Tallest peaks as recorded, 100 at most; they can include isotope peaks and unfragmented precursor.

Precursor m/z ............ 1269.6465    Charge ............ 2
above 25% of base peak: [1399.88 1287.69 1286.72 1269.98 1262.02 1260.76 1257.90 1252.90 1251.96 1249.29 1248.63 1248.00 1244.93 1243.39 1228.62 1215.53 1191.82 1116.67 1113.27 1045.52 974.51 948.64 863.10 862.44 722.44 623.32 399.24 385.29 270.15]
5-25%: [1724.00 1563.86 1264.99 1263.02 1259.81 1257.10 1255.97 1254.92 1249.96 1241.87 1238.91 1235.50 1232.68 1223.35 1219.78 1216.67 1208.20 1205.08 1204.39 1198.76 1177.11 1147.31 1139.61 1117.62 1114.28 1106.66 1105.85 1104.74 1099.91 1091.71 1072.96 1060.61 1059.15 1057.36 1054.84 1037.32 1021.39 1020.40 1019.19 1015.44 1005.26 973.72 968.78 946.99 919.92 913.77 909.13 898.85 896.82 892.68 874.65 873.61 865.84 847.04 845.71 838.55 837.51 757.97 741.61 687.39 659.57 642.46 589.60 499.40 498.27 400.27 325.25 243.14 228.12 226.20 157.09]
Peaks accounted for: 623.32 [y5] | 722.44 [y6 +V] | 837.51 [y7 +D] | 974.51 [y8 +H] | 1045.52 [y9 +A] | 1116.67 [y10 +A] | 1215.53 [y11 +V] | 1286.72 [y12 +A] | 1399.88 [y13 +L] | 1724.00 [y16 +PQV] | 862.44 [y16 2+] | 1191.82 [y22 2+] | 157.09 [b1 +[Carbamyl]-L] | 270.15 [b2 +L] | 399.24 [b3 +E] | 498.27 [b4 +V] | 1139.61 [b10] | 1260.76 [precursor-H2O 2+] | 400.27 [b3 iso1] | 1117.62 [y10 iso1] | 1216.67 [y11 iso1] | 1287.69 [y12 iso1]
Leading candidate: [Carbamyl]-LLEVSDDPQVLAVAAHDVGEYVR 90%
PTMs: carbamylation on the N-terminus
Formula: C111H176N30O38
Share of listed intensity explained: 30%
Bond coverage: 14 of 22
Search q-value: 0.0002
Species: Mus musculus
Order not shown by the fragments: S5-D7, P8-V10, G19-R23

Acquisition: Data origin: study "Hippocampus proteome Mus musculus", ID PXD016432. The sample under study is from Mus musculus. The digest was prepared with trypsin. Which instrument and fragmentation? Orbitrap Fusion ETD and HCD. Fragments were measured at unit resolution, so match them within 0.5 m/z.